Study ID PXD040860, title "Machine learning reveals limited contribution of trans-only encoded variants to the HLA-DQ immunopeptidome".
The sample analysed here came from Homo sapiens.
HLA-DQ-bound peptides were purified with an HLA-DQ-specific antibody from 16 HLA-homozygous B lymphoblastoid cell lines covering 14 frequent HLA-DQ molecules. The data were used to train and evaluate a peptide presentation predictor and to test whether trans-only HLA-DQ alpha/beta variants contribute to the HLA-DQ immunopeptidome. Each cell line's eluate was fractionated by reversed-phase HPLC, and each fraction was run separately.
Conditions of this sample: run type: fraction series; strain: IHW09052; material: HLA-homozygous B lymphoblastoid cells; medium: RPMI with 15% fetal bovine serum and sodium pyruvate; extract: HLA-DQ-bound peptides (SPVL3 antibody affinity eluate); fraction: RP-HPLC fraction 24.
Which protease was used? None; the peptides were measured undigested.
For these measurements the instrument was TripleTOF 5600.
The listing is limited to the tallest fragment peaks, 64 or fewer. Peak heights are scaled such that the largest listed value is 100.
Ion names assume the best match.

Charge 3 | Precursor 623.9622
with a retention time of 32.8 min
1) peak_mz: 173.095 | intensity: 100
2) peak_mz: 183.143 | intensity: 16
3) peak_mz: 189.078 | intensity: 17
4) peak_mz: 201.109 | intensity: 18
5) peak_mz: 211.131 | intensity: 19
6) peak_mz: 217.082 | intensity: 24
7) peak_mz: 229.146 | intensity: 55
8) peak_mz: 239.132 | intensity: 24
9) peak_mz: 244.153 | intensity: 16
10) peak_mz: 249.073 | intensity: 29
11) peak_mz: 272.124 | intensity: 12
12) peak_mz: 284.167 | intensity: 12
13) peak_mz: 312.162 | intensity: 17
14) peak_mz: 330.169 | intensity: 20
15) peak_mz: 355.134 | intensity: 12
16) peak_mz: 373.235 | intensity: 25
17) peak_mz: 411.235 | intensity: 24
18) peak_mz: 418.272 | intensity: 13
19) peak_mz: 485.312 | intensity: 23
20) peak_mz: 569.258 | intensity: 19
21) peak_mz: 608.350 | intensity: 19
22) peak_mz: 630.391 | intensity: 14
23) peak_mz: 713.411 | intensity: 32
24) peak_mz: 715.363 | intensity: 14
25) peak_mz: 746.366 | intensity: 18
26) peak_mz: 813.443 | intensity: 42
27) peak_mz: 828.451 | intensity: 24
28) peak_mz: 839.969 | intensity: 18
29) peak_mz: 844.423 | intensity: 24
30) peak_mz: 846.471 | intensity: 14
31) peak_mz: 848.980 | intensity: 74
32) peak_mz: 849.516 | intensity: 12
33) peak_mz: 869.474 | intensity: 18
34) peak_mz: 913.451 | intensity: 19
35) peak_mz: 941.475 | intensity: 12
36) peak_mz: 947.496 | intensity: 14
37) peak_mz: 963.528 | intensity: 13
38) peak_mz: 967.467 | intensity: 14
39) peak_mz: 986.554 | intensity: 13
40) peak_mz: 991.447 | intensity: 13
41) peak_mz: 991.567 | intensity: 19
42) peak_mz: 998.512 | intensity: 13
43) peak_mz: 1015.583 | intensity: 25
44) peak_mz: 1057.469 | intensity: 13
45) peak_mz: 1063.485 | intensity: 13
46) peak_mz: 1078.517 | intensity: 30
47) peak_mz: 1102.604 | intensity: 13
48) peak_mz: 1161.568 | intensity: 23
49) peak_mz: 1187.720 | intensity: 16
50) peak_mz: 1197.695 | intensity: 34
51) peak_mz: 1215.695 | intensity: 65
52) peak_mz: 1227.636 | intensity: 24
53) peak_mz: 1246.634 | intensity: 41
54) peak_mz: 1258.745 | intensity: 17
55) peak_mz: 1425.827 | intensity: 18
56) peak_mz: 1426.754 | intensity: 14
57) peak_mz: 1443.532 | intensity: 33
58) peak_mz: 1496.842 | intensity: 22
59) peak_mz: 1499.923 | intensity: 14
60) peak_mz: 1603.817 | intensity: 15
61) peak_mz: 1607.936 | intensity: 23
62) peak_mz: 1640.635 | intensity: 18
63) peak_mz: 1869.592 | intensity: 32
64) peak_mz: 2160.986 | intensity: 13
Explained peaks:
ion	m/z
y2+	249.07
b2+	217.08
b3+	330.17
b10+	1078.52
b14-NH3++	746.37
b15-H2O+	1603.82
Peptide call: SELFGETARSIESTLDD 90%
Precursor mass error: +0.4 ppm
Intensity explained: 9%
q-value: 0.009
Protein: Agrin (AGRN, O00468)
Location: 1159-1175
Protein's organism: Homo sapiens
Order taken from the database: S1-E2, F4-S10, I11-L15